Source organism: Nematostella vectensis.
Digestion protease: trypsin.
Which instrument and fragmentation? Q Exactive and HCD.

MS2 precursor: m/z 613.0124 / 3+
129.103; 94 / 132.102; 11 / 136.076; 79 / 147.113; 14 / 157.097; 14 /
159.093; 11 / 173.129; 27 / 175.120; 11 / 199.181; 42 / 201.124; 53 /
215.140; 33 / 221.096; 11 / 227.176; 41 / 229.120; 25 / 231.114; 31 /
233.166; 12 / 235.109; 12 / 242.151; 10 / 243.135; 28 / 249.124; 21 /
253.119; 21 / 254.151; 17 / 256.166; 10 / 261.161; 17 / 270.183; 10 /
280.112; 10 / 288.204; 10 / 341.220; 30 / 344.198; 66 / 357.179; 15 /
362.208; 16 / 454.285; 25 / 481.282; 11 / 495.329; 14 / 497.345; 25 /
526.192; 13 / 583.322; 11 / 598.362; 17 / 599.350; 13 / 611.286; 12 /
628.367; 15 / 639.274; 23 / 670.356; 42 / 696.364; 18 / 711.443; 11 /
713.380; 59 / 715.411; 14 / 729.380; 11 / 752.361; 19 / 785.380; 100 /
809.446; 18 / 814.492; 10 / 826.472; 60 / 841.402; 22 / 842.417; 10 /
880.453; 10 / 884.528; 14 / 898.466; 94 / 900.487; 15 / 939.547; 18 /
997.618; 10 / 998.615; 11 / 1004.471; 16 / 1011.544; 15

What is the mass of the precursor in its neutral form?
1836.015 Da, found by subtracting 1.00728 from the m/z and multiplying the difference by 3.

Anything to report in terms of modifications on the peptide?
No reportable modification.

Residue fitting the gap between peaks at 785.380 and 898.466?
Observed difference: 113.086. Matching residue: leucine or isoleucine (L/I). Residue mass: 113.084.

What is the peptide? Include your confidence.
DLKLENLLLDSEGHIK - confident

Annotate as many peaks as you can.
129.103: y1-H2O | 147.113: y1 | 201.124: a2 | 229.120: b2 | 341.220: int. NLL | 357.179: int. LEN | 454.285: y4 | 583.322: y5 | 599.350: b5 | 670.356: y6 | 696.364: b6-NH3 | 713.380: b6 | 785.380: y7 | 809.446: b7-NH3 | 826.472: b7 | 880.453: y8-H2O | 898.466: y8 | 939.547: b8 | 1011.544: y9

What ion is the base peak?
For m/z 785.380, the assignment is y7: the last 7 residues (DSEGHIK), charge 1+.

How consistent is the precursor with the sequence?
The theoretical m/z is 613.0070, which gives an error of +8.8 ppm.